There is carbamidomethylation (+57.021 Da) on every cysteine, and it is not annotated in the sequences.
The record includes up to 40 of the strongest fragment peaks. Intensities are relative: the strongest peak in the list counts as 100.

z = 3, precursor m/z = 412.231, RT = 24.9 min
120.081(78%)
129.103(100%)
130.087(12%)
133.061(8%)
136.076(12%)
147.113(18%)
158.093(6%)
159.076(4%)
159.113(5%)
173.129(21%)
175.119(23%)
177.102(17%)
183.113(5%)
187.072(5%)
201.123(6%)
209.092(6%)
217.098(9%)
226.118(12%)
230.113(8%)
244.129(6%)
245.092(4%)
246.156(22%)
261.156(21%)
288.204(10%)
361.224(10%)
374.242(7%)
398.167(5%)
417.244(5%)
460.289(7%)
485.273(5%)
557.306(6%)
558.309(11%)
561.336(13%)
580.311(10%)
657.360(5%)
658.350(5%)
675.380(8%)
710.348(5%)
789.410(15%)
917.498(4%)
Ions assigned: 147.11 (y1 +K); 261.16 (y2 +N); 374.24 (y3 +I); 789.41 (y7); 917.50 (y8 +K); 129.10 (y1-H2O); 130.09 (y1-NH3); 244.13 (y2-NH3); 485.27 (y4-NH3); 120.08 (immonium F)
Peptide candidates:
#1 IGFKGETQINK, 0.99
PTMs: none
Chemical formula: C55H91N15O17

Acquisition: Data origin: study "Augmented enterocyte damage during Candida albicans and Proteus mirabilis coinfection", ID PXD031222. Species in the dataset: Candida albicans and Proteus mirabilis HI4320. Sample details: strain: HI4320; medium: KBM cell culture medium; treatment: none (unconditioned medium); time: 5 h. The enzyme used for digestion was trypsin. Analysis was carried out on Q Exactive HF.